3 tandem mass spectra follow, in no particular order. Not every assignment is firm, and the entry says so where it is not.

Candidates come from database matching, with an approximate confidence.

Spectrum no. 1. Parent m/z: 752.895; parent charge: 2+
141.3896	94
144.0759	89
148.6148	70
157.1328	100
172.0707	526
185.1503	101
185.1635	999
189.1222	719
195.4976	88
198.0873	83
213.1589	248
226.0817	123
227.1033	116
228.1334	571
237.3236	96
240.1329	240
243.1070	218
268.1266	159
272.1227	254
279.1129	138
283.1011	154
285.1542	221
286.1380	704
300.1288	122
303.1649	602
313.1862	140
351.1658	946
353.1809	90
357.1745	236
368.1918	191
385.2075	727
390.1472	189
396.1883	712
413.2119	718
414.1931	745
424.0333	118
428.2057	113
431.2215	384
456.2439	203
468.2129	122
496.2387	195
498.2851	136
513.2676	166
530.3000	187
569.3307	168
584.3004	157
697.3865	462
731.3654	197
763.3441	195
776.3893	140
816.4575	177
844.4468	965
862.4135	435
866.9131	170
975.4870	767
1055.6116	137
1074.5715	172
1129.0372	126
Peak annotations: 189.12 y2 +GL | 303.16 y3 +N | 431.22 y4 +Q | 530.30 y5 +V | 213.16 b2 +IV | 385.21 b4 +GD | 498.29 b5 +L | 569.33 b6 +A | 697.39 b7 +Q | 844.45 b8 +F | 975.49 b9 +M | 1074.57 b10 +V | 285.15 y3-H2O | 286.14 y3-NH3 | 413.21 y4-H2O | 414.19 y4-NH3 | 513.27 y5-NH3 | 185.16 a2 | 816.46 a8 | 144.08 int NG-CO | 172.07 int NG | 228.13 int VQ | 243.11 int QN | 272.12 int VGD | 279.11 int FM | 300.13 int QNG | 313.19 int LAQ | 357.17 int GDLA
Plausible peptides:
1) IVGDLAQFMVQNGL 99%
Backbone bonds with an ion: 10 of 13

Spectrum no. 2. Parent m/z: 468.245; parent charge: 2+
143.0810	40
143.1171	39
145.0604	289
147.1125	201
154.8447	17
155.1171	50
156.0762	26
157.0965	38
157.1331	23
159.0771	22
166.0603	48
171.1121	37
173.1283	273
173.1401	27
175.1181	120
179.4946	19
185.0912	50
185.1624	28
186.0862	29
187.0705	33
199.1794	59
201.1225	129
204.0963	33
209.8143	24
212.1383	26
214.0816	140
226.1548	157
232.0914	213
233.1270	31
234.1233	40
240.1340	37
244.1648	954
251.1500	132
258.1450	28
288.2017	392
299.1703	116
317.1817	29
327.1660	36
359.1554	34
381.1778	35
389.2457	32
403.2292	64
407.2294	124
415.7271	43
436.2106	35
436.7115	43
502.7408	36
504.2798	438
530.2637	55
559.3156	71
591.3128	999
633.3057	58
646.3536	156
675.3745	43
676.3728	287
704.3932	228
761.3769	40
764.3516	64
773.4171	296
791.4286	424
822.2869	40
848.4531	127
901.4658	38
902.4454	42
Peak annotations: 147.11 y1 +K | 244.16 y2 +P | 407.23 y3 +Y | 504.28 y4 +P | 591.31 y5 +S | 704.39 y6 +I | 791.43 y7 +S | 848.45 y8 +G | 145.06 b2 +SG | 232.09 b3 +S | 226.15 y2-H2O | 773.42 y7-H2O | 415.73 y8-H2O^2 | 214.08 b3-H2O | 327.17 b4-H2O | 204.10 a3 | 157.10 int SP-CO | 173.13 int SI-CO | 185.09 int SP | 201.12 int SI | 240.13 int GSI-H2O | 258.15 int GSI
Plausible peptides:
1) SGSISPYPK 99%
Backbone bonds with an ion: 8 of 8

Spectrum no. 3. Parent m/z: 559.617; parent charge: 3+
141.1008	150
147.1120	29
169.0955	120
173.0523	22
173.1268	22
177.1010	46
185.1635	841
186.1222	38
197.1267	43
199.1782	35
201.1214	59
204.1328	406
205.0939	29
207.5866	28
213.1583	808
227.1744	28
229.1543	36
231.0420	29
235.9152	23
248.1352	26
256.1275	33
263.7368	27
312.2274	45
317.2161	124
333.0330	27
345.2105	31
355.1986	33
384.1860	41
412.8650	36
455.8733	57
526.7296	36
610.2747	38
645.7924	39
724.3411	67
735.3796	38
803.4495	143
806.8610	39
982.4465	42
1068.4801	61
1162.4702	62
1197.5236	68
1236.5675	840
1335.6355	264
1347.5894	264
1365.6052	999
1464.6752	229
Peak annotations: 147.11 y1 +K | 204.13 y2 +G | 317.22 y3 +I | 1197.52 y9 | 1365.61 y11 +PA | 455.87 y11^3 | 1464.68 y12 +V | 213.16 b2 +LV | 312.23 b3 +V | 186.12 y2-H2O | 1347.59 y11-H2O | 185.16 a2 | 141.10 int PA-CO | 169.10 int PA | 173.13 int SL-CO | 197.13 int VP | 199.18 int LI-CO | 201.12 int SL | 227.17 int LI | 256.13 int PAS | 355.20 int VPAS | 384.19 int PASQ
Plausible peptides:
1) LVVPASQC[+305.0682]GSLIGK 80%

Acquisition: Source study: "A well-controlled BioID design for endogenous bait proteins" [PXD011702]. This sample is of Homo sapiens origin. HCT116 cells, doxorubicin 1 µM and biotin 50 µM for 24 h, RIPA lysis, streptavidin bead enrichment of biotinylated proteins, on-bead trypsin digestion, label-free LC-MS/MS on Q Exactive (HCD). Enzyme used for proteolysis: trypsin. Measured on Q Exactive. Peaks come from MaxQuant's processed lists, in which most multiply charged fragments are given as 1+.